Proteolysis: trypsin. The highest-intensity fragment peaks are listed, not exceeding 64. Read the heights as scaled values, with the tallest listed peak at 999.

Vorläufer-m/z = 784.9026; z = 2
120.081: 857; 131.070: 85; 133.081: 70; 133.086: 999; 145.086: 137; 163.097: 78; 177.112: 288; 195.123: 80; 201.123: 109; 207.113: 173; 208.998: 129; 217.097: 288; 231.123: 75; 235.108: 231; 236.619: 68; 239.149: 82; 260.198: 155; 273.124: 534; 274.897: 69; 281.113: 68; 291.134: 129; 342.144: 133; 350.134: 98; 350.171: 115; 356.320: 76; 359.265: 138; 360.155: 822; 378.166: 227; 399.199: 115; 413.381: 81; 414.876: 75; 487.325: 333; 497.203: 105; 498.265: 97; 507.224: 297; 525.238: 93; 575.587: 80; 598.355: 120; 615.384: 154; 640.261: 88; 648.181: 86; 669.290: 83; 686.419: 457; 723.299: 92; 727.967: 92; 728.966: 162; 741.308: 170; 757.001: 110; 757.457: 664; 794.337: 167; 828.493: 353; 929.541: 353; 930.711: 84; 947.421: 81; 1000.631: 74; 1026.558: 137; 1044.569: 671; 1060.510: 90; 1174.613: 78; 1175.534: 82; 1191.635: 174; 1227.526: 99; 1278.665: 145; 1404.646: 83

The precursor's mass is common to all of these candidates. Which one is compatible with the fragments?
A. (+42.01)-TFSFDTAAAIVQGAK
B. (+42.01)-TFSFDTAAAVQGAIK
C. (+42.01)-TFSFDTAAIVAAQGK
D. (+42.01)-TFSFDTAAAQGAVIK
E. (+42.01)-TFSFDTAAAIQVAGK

(+42.01)-TFSFDTAAAQGAVIK, candidate D. For the b and y ions, the match counts are 13 for A, 14 for B, 12 for C, 16 for D and 13 for E.

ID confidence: 0.99
Matched peaks: 120.081 (immonium F); 207.113 (internal-FS-CO); 217.097 (internal-FS-H2O); 235.108 (internal-FS); 260.198 (y(2)); 273.124 (b(2)-H2O); 291.134 (b(2)); 350.134 (internal-SFD); 350.171 (a(3)); 359.265 (y(3)); 360.155 (b(3)-H2O); 378.166 (b(3)); 487.325 (y(5)); 497.203 (internal-FSFD); 507.224 (b(4)-H2O); 525.238 (b(4)); 598.355 (y(6)-NH3); 615.384 (y(6)); 640.261 (b(5)); 686.419 (y(7)); 723.299 (b(6)-H2O); 741.308 (b(6)); 757.457 (y(8)); 794.337 (b(7)-H2O); 828.493 (y(9)); 929.541 (y(10)); 1026.558 (y(11)-H2O); 1044.569 (y(11)); 1174.613 (y(12)-NH3); 1191.635 (y(12)); 1278.665 (y(13))